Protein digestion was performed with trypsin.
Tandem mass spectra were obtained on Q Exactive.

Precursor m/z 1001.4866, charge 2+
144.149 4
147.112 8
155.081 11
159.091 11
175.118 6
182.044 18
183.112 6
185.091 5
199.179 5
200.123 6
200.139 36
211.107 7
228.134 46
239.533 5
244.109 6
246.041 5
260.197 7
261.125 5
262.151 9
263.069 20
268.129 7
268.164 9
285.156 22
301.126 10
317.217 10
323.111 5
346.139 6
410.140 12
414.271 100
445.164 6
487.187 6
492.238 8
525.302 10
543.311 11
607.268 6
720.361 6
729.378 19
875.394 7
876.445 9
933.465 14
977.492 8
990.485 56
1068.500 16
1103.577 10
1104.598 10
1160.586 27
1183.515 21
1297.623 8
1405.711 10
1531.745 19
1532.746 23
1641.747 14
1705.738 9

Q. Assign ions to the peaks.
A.
- y4, 414.271
- y10, 990.485
- b2, 228.134
- a2, 200.139
- y12, 1160.586
- y16 M+1, 1532.746
- b3, 285.156
- y16, 1531.745
- y7, 729.378
- y9, 933.465
- internal PG, 155.081
- y5, 543.311
- Imm-W, 159.091
- internal GWG, 301.126
- y5-H2O, 525.302
- y3, 317.217
- y11, 1103.577
- internal PGI, 268.164
- y8, 876.445
- y1, 147.112
- b2-NH3, 211.107
- b3-NH3, 268.129
- y2, 260.197
- internal GW, 244.109

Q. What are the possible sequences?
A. NIGWGADQGIGGFGEEPGIK, probability 99%

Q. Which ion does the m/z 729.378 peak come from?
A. The ion y7 gives the peak at m/z 729.378; it corresponds to the last 7 residues (GEEPGIK), charge 1+.

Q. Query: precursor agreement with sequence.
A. Calculated m/z: 1001.4869; error: -0.3 ppm.